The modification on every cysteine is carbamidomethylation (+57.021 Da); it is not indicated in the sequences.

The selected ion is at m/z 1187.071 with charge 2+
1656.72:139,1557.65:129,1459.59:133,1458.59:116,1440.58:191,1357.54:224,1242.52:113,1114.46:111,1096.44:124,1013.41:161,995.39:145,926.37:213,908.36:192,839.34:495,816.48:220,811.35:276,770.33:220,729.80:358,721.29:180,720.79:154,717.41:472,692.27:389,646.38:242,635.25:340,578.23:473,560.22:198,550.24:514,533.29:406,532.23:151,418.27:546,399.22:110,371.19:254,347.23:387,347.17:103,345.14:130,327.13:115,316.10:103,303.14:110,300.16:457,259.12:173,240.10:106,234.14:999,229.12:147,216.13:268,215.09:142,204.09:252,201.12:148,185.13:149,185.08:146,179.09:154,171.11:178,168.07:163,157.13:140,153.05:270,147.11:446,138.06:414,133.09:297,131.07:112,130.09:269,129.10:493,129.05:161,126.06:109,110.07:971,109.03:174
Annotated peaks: y1 +K (147.11), y2 +S (234.14), y3 +L (347.23), y4 +A (418.27), y5 +D (533.29), y6 +L (646.38), y7 +A (717.41), y8 +V (816.48), b2 +(-17.03)-QQ (240.10), b5 +NSH (578.23), b6 +G (635.25), b7 +G (692.27), b8 +F (839.34), b9 +S (926.37), b10 +S (1013.41), b11 +T (1114.46), b12 +Q (1242.52), b13 +D (1357.54), b14 +T (1458.59), b14(2+) (729.80), b15 +V (1557.65), b16 +V (1656.72), y1-H2O (129.10), y1-NH3 (130.09), y2-H2O (216.13), b5-H2O (560.22), b9-H2O (908.36), b10-H2O (995.39), b11-H2O (1096.44), b14-H2O (1440.58), b14-H2O(2+) (720.79), b14-NH3(2+) (721.29), b15-H2O(2+) (770.33), a5 (550.24), a8 (811.35), internal AL-CO (157.13), internal VA (171.11), internal AL (185.13), internal TV (201.12), internal LD (229.12), internal ALD (300.16), internal TQD-H2O (327.13), internal TQD (345.14), internal ALDA (371.19), internal VALD (399.22), imm(H) (110.07), b14 isotope (1459.59)
Top hit: (-17.03)-QQNSHGGFSSTQDTVVALDALSK (99%)
Monoisotopic mass: 2372.1244 Da | Share of listed intensity explained: 81% | Cleavages seen: 19 of 22 | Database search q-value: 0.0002 | Residues whose order the peaks leave open: Q1-Q2, N3-H5

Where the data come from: This one is from Rattus norvegicus. The study defines the protein composition of scent marks deposited by female rats and compares it with voided urine and clitoral gland extracts to identify the tissue origin of scent proteins. Samples come from Brown Norway and Wistar Han laboratory females and from wild-caught females, and were analysed by label-free quantitative proteomics. Sample conditions: method: nanoLC-MS/MS, data-dependent acquisition, label-free. Proteins were digested with trypsin.